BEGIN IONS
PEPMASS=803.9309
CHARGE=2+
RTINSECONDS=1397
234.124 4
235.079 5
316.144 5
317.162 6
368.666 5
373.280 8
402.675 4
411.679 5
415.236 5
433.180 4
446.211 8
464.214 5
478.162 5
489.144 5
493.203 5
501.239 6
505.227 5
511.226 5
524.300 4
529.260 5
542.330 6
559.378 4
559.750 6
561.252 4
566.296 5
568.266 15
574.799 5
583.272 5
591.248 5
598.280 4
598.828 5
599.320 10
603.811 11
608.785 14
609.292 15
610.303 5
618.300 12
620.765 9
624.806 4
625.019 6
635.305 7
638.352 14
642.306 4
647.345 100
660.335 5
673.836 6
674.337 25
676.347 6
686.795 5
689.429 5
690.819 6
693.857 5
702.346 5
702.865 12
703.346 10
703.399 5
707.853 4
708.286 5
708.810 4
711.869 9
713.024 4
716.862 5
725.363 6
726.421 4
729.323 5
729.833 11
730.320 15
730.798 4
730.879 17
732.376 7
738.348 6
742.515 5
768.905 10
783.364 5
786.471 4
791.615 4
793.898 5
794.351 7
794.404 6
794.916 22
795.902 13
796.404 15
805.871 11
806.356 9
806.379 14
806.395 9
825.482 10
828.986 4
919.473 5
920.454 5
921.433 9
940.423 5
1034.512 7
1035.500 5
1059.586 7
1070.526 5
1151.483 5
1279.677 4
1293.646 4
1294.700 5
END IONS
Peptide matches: {"AIEPHSFHESVLIK": "99%"}
Modified residues: none
Molecular formula: C74H115N19O21
Calculated mass: 1605.8515 Da
Precursor mass error: -2.6 ppm
Matched intensity: 37%
Bonds covered: 11 of 13
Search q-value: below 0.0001
Observed mass: 1605.847 Da
Residues the ladder does not order: A1-I2, H8-E9
Peak labels: {"373.28": "y3", "559.38": "y5", "568.27": "b10(2+)", "598.83": "y10(2+)", "608.79": "b11-H2O(2+)", "609.29": "b11-H2O(2+) M+1", "635.31": "b6", "638.35": "y11-H2O(2+)", "647.35": "y11(2+)", "674.34": "b12(2+)", "702.87": "y12-H2O(2+)", "703.35": "y12-NH3(2+)", "711.87": "y12(2+)", "730.88": "b13(2+)", "794.92": "prec-H2O(2+)", "825.48": "y7", "1059.59": "y9"}

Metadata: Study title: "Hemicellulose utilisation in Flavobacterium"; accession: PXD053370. Species of origin: Flavobacterium sp. F52. Sample conditions: strain: DSM2064 (UW101); material: whole cells; medium: minimal A medium with xyloglucan. Cleaved with trypsin. MS instrument: Orbitrap Fusion.